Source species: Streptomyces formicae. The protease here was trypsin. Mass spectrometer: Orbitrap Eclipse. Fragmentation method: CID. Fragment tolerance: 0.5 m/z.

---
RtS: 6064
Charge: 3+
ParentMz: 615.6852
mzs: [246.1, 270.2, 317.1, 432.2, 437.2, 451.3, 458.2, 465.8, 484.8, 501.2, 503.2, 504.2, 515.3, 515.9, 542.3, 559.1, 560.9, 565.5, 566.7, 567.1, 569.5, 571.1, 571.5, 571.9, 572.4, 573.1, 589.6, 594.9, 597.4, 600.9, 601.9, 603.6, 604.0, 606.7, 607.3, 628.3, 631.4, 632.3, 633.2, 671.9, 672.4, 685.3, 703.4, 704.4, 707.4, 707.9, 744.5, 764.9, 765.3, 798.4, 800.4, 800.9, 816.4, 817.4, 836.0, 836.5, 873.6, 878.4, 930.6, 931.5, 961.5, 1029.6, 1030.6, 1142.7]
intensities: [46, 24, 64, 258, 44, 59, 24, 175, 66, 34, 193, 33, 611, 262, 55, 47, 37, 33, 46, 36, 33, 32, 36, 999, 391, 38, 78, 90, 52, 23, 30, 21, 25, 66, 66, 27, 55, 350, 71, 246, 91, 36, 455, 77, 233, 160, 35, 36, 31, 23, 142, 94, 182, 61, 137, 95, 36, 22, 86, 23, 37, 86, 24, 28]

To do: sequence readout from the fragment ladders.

Precursor m/z 615.6852 at 3+ works out to 1844.034 Da neutral mass.

y-ion ladder, read starting at the C-terminus, from H2O plus a proton (19.018):
y2 246.1: +227.1 = perhaps A + R, or L/I + N, or Q + V (order unknown)
y3 317.1: +71.0 = A
y4 432.2: +115.1 = D
y5 503.2: +71.0 = A
y6 632.3: +129.1 = E
y7 703.4: +71.1 = A
y8 816.4: +113.0 = L/I
What is left from the last y ion to MH+: 1028.6 = a gap (residues unknown)

Starting from a proton (1.007), the b series reads from the N-terminus:
b ion 631.4: +630.4 = a gap consistent with Y + Y, after taking off the terminal +304.21
b ion 744.5: +113.1 = L/I
b ion 873.6: +129.1 = E
b ion 930.6: +57.0 = G
b ion 1029.6: +99.0 = V
b ion 1142.7: +113.1 = L/I

These singly charged ions give only part of the sequence: [630.4]LEGVLAEADA[227.1]. Read L as L or I.

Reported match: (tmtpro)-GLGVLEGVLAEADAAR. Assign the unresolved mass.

(tmtpro)-GLGV weighs 630.403, for the gap of 630.4.
AR weighs 227.138, for the gap of 227.1.
Peptide mass: 1844.033 Da (calculated).

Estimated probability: 0.99
Fragment matches: 571.9 -> b9(2+) | 515.3 -> b8(2+) | 703.4 -> y7 | 632.3 -> y6 | 432.2 -> y4 | 671.9 -> b11(2+) | 707.4 -> b12(2+) | 503.2 -> y5 | 816.4 -> y8 | 465.8 -> b7(2+) | 800.4 -> b14(2+) | 836.0 -> b15(2+) | 1029.6 -> b8 | 930.6 -> b7 | 704.4 -> y7 iso1 | 633.2 -> y6 iso1 | 317.1 -> y3 | 817.4 -> y8 iso1 | 631.4 -> b4 | 246.1 -> y2 | 764.9 -> b13(2+) | 873.6 -> b6 | 744.5 -> b5 | 504.2 -> y5 iso1 | 1142.7 -> b9 | 1030.6 -> b8 iso1 | 931.5 -> b7 iso1 | 798.4 -> y8-18